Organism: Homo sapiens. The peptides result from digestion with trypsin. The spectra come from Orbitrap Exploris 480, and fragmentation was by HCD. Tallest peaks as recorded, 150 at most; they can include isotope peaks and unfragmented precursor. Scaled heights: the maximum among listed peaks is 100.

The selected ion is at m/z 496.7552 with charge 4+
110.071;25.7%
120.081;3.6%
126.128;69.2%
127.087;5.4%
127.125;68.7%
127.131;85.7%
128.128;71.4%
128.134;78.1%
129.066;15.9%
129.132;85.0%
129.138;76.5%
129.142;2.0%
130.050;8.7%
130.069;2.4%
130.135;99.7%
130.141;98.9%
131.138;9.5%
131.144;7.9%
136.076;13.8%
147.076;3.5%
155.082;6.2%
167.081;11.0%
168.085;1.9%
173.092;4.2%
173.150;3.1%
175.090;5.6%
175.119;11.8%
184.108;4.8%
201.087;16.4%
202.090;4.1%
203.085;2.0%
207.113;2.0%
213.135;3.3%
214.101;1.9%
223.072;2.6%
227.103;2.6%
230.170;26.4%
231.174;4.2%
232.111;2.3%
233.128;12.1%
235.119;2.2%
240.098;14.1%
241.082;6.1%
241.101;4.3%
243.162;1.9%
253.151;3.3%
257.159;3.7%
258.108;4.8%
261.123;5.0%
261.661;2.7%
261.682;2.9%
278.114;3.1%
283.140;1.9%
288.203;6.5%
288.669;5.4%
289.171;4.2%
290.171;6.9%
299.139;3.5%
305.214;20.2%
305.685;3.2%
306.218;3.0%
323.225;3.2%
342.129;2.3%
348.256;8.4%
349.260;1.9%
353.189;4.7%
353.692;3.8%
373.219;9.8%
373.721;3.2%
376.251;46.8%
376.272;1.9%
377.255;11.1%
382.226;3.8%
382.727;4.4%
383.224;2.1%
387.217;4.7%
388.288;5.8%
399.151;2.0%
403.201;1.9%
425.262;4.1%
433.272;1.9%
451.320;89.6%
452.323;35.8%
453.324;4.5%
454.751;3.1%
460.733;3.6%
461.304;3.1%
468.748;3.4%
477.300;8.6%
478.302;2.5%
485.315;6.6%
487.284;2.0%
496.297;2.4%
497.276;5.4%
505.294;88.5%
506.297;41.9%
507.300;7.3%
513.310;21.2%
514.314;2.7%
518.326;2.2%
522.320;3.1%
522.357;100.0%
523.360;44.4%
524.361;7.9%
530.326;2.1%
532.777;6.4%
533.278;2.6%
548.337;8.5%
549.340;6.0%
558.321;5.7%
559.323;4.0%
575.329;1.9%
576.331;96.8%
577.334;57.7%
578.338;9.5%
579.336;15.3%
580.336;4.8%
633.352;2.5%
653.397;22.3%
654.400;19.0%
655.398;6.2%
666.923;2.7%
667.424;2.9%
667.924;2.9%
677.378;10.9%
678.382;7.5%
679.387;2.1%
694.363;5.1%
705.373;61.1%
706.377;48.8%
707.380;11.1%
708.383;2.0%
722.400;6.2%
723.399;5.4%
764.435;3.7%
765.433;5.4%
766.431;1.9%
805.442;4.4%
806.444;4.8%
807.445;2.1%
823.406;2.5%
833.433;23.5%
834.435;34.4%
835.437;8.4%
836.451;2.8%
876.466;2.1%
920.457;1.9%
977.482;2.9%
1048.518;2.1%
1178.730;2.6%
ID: [TMTpro]-AHPYYAGPEDGPHLR (99%)
Chemical formula: C84[13C]7H131N23[15N]2O25 | Precursor error: -0.3 ppm | Explained intensity: 46% | Bonds covered: 14 of 14 | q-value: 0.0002 | Stretches of unproven order: none
What each peak is: 130.135 reporter, 130.141 reporter, 127.131 reporter, 129.132 reporter, 128.134 reporter, 129.138 reporter, 128.128 reporter, 126.128 reporter, 127.125 reporter, 376.251 b1, 110.071 H immonium, 513.310 b2, 305.214 cleaved tag, 579.336 y5, 136.076 Y immonium, 175.119 y1, 377.255 b1 isotope, 131.138 reporter, 348.256 a1, 131.144 reporter, 290.171 y5²⁺, 485.315 a2, 288.203 y2, 532.777 b7²⁺, 694.363 y6, 580.336 y5 isotope, 387.217 b4²⁺, 425.262 y3, 257.159 b2²⁺, 460.733 y8²⁺, 468.748 b5²⁺, 253.151 y4-NH3²⁺, 213.135 y3²⁺, 305.685 b3²⁺, 522.320 y4, 306.218 cleaved tag isotope, 977.482 y9, 261.661 y4²⁺, 514.314 b2 isotope, 533.278 b7²⁺ isotope, 823.406 y7, 342.129 int(PED), 1048.518 y10, 129.142 reporter, 399.151 int(GPED), 403.201 y7-H2O²⁺, 349.260 a1 isotope, 920.457 y8
Probably mixed in: [TMTpro]-AEAEQMAK[TMTpro], charge 3, m/z 495.95; its peaks: 451.320 y1, 505.294 b2, 522.357 y2, 576.331 b3, 653.397 y3, 705.373 b4, 833.433 b5